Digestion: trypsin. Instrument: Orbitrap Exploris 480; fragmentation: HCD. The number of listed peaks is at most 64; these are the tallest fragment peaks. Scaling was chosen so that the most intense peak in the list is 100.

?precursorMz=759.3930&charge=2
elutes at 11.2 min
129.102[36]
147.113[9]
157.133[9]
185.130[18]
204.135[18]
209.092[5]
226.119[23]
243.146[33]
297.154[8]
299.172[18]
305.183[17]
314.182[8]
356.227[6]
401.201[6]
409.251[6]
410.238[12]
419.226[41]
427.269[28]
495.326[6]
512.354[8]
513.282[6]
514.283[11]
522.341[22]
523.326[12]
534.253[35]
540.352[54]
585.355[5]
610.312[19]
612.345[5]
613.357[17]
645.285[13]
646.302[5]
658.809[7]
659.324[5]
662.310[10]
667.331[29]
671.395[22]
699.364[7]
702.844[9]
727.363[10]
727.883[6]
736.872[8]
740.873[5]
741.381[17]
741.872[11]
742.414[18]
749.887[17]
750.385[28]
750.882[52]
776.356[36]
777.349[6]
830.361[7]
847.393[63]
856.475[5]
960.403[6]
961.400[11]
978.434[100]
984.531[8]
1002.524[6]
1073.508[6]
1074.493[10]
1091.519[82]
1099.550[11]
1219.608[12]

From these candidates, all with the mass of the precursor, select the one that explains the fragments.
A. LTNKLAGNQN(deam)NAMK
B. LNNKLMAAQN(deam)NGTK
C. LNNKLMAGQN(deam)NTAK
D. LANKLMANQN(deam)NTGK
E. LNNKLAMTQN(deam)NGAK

D: LANKLMANQN(deam)NTGK. Tally of matched b and y ions: 2 for A, 9 for B, 2 for C, 22 for D and 2 for E.

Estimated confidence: 0.98
Ions assigned: 129.102 is y1-H2O; 147.113 is y1; 157.133 is a2; 185.130 is b2; 204.135 is y2; 243.146 is internal NK; 299.172 is b3; 305.183 is y3; 314.182 is internal ANK; 356.227 is internal NKL; 409.251 is b4-H2O; 410.238 is b4-NH3; 419.226 is y4; 427.269 is b4; 512.354 is a5; 522.341 is b5-H2O; 523.326 is b5-NH3; 534.253 is y5; 540.352 is b5; 610.312 is y11++; 645.285 is y6-NH3; 662.310 is y6; 667.331 is y12++; 671.395 is b6; 702.844 is y13++; 750.385 is precursor-H2O++; 750.882 is precursor-NH3++; 776.356 is y7; 830.361 is y8-NH3; 847.393 is y8; 856.475 is b8; 961.400 is y9-NH3; 978.434 is y9; 984.531 is b9; 1073.508 is y10-H2O; 1074.493 is y10-NH3; 1091.519 is y10; 1099.550 is b10; 1219.608 is y11